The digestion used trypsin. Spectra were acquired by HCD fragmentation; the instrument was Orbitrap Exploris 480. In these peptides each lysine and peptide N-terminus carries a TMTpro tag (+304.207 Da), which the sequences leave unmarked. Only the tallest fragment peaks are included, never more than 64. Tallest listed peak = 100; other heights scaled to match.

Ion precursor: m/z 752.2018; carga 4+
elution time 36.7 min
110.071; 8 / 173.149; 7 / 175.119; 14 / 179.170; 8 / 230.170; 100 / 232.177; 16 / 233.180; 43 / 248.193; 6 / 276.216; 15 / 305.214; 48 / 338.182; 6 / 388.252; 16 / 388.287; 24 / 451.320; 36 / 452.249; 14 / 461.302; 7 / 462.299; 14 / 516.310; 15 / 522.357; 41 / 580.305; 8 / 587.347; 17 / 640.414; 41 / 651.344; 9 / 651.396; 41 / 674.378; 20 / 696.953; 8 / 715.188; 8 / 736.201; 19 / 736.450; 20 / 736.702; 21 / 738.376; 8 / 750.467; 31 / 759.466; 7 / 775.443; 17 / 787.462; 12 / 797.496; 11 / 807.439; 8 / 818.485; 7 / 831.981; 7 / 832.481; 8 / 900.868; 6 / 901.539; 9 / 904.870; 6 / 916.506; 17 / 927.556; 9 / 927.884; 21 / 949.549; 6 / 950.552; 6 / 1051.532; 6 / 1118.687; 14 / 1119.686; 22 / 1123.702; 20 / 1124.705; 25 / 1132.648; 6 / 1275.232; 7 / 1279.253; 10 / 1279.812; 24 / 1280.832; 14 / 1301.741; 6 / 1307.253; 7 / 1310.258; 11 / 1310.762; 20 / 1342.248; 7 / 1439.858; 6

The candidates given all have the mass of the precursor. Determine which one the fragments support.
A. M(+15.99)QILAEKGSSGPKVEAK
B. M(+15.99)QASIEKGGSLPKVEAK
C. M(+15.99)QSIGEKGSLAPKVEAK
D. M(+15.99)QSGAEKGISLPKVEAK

B, M(+15.99)QASIEKGGSLPKVEAK.

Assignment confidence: 99%
Interpreted peaks: tag ion (305.21) | y1 (451.32) | b1 (452.25) | b2-CH4SO (516.31) | y2 (522.36) | b2 (580.31) | b3-CH4SO (587.35) | y6++ (640.41) | b3 (651.34) | y3 (651.40) | b4-CH4SO (674.38) | y7++ (696.95) | prec-CH4SO++++ (736.20) | prec-CH4SO++++ 13C (736.45) | prec-CH4SO++++ 13C2 (736.70) | b4 (738.38) | y4 (750.47) | b5-CH4SO (787.46) | y10++ (797.50) | b10++ (807.44) | b6-CH4SO (916.51) | y6 (1279.81)